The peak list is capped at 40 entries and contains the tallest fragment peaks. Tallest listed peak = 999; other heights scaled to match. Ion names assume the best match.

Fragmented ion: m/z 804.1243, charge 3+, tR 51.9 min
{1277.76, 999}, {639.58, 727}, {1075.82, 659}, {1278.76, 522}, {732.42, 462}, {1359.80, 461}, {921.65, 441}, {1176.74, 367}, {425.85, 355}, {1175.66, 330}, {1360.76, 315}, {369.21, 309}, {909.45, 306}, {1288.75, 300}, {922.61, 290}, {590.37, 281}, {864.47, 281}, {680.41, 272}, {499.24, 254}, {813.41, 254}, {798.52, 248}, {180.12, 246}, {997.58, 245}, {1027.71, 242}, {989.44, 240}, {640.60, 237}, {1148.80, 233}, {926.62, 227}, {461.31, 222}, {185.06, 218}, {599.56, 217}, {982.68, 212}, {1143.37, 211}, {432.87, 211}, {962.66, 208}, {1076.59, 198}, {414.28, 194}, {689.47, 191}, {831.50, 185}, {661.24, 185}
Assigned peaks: 1277.76 is y12 | 639.58 is y12^2+ | 1278.76 is y12 13C | 921.65 is b10 | 425.85 is b9^2+ | 922.61 is b10 13C | 864.47 is y8 | 680.41 is b7 | 813.41 is b17-H2O^2+ | 798.52 is p-H2O^3+ | 461.31 is y4-NH3 or b10^2+ | 185.06 is b2 | 432.87 is y8^2+
Putative peptide: IAEPLGVVAAIVPTTNPTSTAIFK [90%]
Modifications: none
Mass error: -0.3 ppm
Intensity explained: 40%
Bonds covered: 6 of 23
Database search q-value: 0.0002
Order not fixed by the main ion series: I1-A2, E3-V7, V8-A9, I11-V12, P13-N16, P17-K24

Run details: Sample conditions: organism: Ruminiclostridium cellulolyticum + Desulfovibrio vulgaris + Methanospirillum hungatei + Methanosaeta concilii; strain: H10 + Hildenborough + JF-1 + GP6; material: cells (quad-culture cell pellet); medium: modified VM medium with 10 g/L cellulose. Peptides were produced with trypsin as the protease. Measured on LTQ Orbitrap Elite (HCD). Fragment tolerance: 0.5 m/z.